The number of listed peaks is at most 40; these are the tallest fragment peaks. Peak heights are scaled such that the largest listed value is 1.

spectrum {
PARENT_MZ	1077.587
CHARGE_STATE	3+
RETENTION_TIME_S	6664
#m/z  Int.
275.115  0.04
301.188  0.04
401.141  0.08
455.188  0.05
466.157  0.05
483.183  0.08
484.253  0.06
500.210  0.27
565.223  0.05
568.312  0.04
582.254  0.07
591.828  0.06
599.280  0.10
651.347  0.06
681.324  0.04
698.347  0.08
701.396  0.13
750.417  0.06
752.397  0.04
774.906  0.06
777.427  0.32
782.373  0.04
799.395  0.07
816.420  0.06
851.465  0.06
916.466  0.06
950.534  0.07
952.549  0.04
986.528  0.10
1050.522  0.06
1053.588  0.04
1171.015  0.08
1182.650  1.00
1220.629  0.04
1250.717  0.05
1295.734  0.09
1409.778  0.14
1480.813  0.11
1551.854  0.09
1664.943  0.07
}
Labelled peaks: 1182.65 [y(12)], 500.21 [b(5)], 1409.78 [y(14)], 701.40 [y(7)], 1480.81 [y(15)], 599.28 [b(6)], 986.53 [y(10)], 1295.73 [y(13)], 1551.85 [y(16)], 698.35 [b(7)], 401.14 [b(4)], 483.18 [b(5)-17], 582.25 [b(6)-17], 1664.94 [y(17)], 799.40 [b(8)], 591.83 [y(12)^2], 816.42 [y(8)], 782.37 [b(8)-17], 681.32 [b(7)-17]
Leading candidate: DGNNVVVTPVGATAATVLAANIPVGLDLTTGGPR
ID confidence: 90%
Mods: none | Chemical formula: C140H236N40O47 | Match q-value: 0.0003 | Order not fixed by the main ion series: D1-N4, P9-V17, P23-V24, G25-L26, L28-R34

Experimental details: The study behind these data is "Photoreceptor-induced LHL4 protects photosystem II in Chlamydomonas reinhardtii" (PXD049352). Organism(s): Chlamydomonas reinhardtii. The study examines how the LHC-like protein LHL4, induced by UV-B and blue light photoreceptor signalling in Chlamydomonas reinhardtii, protects photosystem II under light stress. Crosslinking mass spectrometry was applied to LHL4-containing blue native gel bands from thylakoids to map its interaction with monomeric photosystem II core complexes. Digestion was done with trypsin. MS used: Orbitrap Exploris 480.